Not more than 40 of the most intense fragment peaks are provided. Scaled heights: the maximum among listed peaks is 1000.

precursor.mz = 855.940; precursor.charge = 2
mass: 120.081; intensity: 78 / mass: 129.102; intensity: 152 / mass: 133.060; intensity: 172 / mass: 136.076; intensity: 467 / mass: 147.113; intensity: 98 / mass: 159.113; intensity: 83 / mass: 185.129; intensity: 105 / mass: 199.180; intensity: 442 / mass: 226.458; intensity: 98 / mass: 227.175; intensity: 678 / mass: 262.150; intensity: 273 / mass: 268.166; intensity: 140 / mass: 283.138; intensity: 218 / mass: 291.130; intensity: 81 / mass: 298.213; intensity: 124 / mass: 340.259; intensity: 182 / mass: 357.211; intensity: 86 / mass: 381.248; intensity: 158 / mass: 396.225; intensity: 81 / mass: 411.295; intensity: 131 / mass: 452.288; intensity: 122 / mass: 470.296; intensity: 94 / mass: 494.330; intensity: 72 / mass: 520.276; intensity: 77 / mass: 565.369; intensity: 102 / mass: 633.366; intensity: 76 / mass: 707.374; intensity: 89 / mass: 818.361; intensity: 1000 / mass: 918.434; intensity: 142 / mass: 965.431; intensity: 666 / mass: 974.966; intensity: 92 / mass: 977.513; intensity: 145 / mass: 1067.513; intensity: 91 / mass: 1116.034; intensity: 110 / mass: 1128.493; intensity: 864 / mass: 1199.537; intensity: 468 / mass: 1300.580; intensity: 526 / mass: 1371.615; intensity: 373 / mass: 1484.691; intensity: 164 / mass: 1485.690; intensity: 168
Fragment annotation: 120.081: imm(F), 136.076: imm(Y), 185.129: int IA, 199.180: a2, 227.175: b2, 262.150: y2, 298.213: int IIA, 340.259: b3, 357.211: int IATA, 411.295: b4, 494.330: b5-18, 565.369: b6-18, 818.361: y7, 965.431: y8, 1128.493: y9, 1199.537: y10, 1300.580: y11, 1371.615: y12, 1484.691: y13, 1485.690: y13 M+1
Shortlist:
  LIIATAYFPQSEDSR | firm, 99%
Elemental formula: C77H119N19O25; Explained intensity: 75%; Backbone bonds with an ion: 8 of 14; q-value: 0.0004; Order not fixed by the main ion series: P9-D13, S14-R15

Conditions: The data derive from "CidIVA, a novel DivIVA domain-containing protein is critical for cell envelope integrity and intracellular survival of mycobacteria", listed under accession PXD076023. The study examines the function of DivIVA-domain proteins of Mycobacterium smegmatis, here the interaction partners of Msm5083 in lipid biogenesis. Anti-FLAG immunoprecipitates from a strain expressing 3XFLAG-tagged Msm5083 and from a control strain carrying the empty 3XFLAG vector, both grown 12 h, were compared in four biological replicates each. The sample: organism: Mycobacterium smegmatis; material: cell lysate immunoprecipitate; treatment: anti-FLAG pull-down; time: 12 h growth. The sample was digested using trypsin. Fragment spectra were generated by HCD and measured on orbitrap.